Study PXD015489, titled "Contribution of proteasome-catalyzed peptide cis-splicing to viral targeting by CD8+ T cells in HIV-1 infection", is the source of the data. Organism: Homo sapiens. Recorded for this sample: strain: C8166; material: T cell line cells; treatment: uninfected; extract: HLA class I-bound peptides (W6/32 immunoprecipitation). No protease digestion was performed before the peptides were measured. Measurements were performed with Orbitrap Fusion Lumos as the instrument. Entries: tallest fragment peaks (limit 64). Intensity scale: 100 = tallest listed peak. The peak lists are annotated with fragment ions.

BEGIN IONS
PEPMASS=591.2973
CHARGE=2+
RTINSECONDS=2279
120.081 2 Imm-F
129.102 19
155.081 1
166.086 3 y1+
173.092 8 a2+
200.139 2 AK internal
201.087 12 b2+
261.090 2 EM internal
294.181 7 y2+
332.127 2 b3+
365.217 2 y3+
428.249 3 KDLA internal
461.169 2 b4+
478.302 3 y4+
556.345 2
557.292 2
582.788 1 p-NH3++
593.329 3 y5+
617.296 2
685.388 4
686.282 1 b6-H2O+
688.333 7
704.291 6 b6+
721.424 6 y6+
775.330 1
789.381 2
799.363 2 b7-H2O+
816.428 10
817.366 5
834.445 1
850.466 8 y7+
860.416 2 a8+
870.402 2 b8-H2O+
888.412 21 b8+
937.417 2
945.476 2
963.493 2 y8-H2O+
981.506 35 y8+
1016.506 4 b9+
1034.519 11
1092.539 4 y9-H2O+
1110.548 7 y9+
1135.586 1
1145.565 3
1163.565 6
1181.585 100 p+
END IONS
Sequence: AEMEKDLAKF [99%]
Calculated mass: 1180.5798 Da
Error: +0.2 ppm
Share of listed intensity explained: 76%
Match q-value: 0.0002
Residues the ladder does not order: none